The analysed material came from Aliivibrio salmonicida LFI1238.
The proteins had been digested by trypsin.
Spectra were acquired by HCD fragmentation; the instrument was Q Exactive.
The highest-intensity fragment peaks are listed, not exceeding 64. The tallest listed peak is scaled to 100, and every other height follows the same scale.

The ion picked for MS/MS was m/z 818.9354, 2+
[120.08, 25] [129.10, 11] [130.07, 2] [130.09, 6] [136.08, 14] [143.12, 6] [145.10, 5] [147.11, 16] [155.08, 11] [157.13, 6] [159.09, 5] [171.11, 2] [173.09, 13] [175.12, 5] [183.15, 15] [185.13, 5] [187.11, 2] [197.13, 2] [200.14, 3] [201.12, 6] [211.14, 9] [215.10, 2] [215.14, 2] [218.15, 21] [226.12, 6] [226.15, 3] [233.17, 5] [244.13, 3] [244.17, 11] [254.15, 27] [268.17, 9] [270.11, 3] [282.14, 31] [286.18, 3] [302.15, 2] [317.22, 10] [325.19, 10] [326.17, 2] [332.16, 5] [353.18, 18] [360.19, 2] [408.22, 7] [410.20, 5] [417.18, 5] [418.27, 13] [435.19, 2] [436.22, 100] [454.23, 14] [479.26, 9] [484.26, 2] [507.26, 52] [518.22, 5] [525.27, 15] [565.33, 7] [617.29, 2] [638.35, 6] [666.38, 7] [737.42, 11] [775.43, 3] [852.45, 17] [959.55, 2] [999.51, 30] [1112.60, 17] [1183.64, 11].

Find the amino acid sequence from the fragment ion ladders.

Precursor: m/z 818.9354; charge: 2+; neutral mass: 1635.856 Da.

y ions in order from the C-terminus, measured from water plus a proton (19.018):
y1 147.11: +128.09 = K
y2 218.15: +71.04 = A
y3 317.22: +99.07 = V
y4 418.27: +101.05 = T
y5 565.33: +147.06 = F
y6 666.38: +101.05 = T
y7 737.42: +71.04 = A
y8 852.45: +115.03 = D
y9 999.51: +147.06 = F
y10 1112.60: +113.09 = L/I
y11 1183.64: +71.04 = A
Between the last y ion and the whole peptide (MH+): 453.22 = a stretch that the mass alone does not identify

b series, N-terminal residue first, counted from a proton (1.007):
b? 282.14: +281.13 = a stretch that the mass alone does not identify
b? 353.18: +71.04 = A
b? 454.23: +101.05 = T
b? 525.27: +71.04 = A
b? 638.35: +113.08 = L/I

What the steps support is <281.13>ATALFDATFTVAK; they leave the rest open. Mass does not tell L from I, so L stands for either.

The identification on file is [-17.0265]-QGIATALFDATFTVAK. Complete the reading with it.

[-17.0265]-QGI accounts for the 281.13 gap (calc. 281.138).
Its calculated mass is 1635.851 Da, and the precursor gives 1635.856.

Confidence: 0.99
Marked peaks: imm(F) at 120.08, y1-H2O at 129.10, y1-NH3 at 130.09, int GI-CO at 143.12, int AT-CO at 145.10, y1 at 147.11, int AT-H2O at 155.08, int IA-CO at 157.13, int GI at 171.11, int AT at 173.09, int IA at 185.13, y2-H2O at 200.14, y2-NH3 at 201.12, y2 at 218.15, int ATA-H2O at 226.12, int ATA at 244.13, a3 at 254.15, int IAT-H2O at 268.17, b3 at 282.14, int IAT at 286.18, y3 at 317.22, a4 at 325.19, b4 at 353.18, y4 at 418.27, int FDAT at 435.19, b5-H2O at 436.22, b5 at 454.23, b6-H2O at 507.26, b6 at 525.27, y5 at 565.33, b7 at 638.35, y6 at 666.38, y7 at 737.42, y8 at 852.45, y9 at 999.51, y10 at 1112.60, y11 at 1183.64